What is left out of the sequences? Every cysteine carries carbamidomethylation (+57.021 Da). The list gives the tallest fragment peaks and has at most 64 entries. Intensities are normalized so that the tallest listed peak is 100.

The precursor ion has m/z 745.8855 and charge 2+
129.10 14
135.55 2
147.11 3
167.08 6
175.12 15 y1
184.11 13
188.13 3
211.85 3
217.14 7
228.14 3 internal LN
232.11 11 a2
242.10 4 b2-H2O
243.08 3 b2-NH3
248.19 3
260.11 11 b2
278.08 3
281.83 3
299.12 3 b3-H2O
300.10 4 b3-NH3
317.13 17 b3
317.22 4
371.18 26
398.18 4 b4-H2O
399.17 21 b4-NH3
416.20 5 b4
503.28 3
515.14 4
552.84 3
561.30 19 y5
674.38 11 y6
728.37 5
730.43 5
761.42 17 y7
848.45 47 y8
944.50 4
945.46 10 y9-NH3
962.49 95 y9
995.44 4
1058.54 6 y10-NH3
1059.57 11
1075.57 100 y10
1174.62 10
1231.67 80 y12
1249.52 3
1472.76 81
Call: QMGVLNSSIGSLER - 99%
Monoisotopic mass: 1489.7559 Da
Mass error: +0.4 ppm
Intensity explained: 69%
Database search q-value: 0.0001
Precursor neutral mass: 1489.756 Da
Residues the ladder does not order: Q1-M2, G10-E13

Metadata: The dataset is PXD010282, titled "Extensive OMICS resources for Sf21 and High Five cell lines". The study covers Spodoptera frugiperda and Trichoplusia ni. Sample details: strain: High Five; material: cells; extract: tryptic peptides, high pH reversed-phase prefractionated; method: MaxQuant Andromeda peak list, HCD FTMS. Protease used: trypsin. Where isotope peaks gave a fragment's charge, it was converted to its singly charged m/z.